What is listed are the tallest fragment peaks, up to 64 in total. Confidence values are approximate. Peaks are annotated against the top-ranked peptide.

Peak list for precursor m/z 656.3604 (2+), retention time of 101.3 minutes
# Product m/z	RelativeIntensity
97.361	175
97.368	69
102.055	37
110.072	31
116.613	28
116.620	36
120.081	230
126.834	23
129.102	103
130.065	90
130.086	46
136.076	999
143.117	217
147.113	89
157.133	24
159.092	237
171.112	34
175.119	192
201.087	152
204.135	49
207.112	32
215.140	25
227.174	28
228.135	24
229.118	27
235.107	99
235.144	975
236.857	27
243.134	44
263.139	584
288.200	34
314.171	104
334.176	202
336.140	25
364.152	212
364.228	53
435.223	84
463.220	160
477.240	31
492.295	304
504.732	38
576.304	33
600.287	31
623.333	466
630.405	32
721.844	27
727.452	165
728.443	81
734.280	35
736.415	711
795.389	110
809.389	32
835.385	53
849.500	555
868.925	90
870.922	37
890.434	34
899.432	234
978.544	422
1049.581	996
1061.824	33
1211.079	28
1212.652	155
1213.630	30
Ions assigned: 175.119 y1 +R, 288.200 y2 +I, 492.295 y4 +GF, 623.333 y5 +M, 736.415 y6 +L, 849.500 y7 +I, 978.544 y8 +E, 1049.581 y9 +A, 1212.652 y10 +Y, 263.139 b2 +VY, 334.176 b3 +A, 463.220 b4 +E, 576.304 b5 +I, 235.144 a2, 435.223 a4, 201.087 internal-AE, 207.112 internal-YA-CO, 215.140 internal-EI-CO, 227.174 internal-IL, 235.107 internal-YA, 243.134 internal-EI, 314.171 internal-AEI, 336.140 internal-MGF, 364.152 internal-YAE, 102.055 imm. E, 120.081 imm. F, 136.076 imm. Y
Assignment: VYAEILMGFIR
How sure: 0.99
Modifications: none
Theoretical neutral mass: 1310.7057 Da
Precursor error: +0.4 ppm
Intensity explained: 76%
Backbone bonds with an ion: 9 of 10
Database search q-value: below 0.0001
Protein: 2-octaprenylphenol hydroxylase (Pden_4510, A1BAN0)
Order not fixed by the main ion series: G8-F9

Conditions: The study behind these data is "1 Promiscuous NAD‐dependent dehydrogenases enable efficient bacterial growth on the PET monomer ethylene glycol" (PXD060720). The sample was obtained from Paracoccus denitrificans SD1. Sample details: material: cells. Cleaved with trypsin. Spectra were acquired by HCD fragmentation; the instrument was Orbitrap Exploris 480.